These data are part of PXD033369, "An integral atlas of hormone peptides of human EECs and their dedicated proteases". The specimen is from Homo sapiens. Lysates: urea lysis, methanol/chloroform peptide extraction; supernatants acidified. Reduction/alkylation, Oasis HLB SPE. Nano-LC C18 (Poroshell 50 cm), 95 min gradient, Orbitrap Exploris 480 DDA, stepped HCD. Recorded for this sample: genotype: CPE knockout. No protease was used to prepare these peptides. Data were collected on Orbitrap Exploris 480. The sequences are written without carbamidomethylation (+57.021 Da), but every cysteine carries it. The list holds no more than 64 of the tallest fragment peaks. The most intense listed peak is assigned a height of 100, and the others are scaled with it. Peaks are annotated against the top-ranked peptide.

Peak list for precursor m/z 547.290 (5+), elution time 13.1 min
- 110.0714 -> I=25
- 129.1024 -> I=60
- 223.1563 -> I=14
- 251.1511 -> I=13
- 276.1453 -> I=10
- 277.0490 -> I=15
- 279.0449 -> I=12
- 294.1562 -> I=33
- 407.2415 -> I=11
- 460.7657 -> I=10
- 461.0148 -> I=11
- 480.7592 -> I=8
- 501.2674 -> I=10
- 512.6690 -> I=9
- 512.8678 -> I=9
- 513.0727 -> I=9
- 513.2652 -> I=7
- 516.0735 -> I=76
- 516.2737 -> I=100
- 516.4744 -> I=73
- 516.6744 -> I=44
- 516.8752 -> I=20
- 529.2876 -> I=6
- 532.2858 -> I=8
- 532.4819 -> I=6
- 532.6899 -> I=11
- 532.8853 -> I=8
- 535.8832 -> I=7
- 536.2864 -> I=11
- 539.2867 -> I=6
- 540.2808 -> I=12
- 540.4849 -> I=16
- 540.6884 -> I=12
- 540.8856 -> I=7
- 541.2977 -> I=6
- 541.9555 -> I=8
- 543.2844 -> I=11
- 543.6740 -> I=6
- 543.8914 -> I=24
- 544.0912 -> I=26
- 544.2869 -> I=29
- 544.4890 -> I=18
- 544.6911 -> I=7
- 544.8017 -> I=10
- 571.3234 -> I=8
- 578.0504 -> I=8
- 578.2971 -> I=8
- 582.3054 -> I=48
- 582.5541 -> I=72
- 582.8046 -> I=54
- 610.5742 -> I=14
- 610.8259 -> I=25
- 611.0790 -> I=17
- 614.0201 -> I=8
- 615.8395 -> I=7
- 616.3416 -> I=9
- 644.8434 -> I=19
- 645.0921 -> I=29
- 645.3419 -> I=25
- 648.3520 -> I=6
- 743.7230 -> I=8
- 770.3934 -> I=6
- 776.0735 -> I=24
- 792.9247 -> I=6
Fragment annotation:
- 480.76: y8(2+)
- 544.80: y9(2+) +K
- 571.32: y14(3+)
- 614.02: y15(3+) +K
- 743.72: y18(3+) +NCD
- 776.07: y19(3+) +P
- 516.07: y21(5+) +HI
- 294.16: b3 +GVH
- 407.24: b4 +I
- 536.29: y9-NH3(2+)
- 276.15: b3-H2O
- 129.10: a2
- 543.89: p-NH3(5+)
- 110.07: imm. H
- 516.27: y21(5+) M+1
- 516.47: y21(5+) M+2
- 516.67: y21(5+) M+3
- 544.09: p-NH3(5+) M+1
- 544.29: p-NH3(5+) M+2
- 544.49: p-NH3(5+) M+3
Call: GVHIPNCDKKGFYKKKQCRPSKG
Match probability: 90%
Runners-up: none in contention
Molecular formula: C119H194N38O32S2; Monoisotopic mass: 2731.4163 Da; Matched intensity: 49%; Bonds covered: 8 of 22; Protein match: Insulin-like growth factor-binding protein 3 (IGFBP3, P17936); Residues: 234-256; Organism: Homo sapiens; Measured neutral mass: 2731.414 Da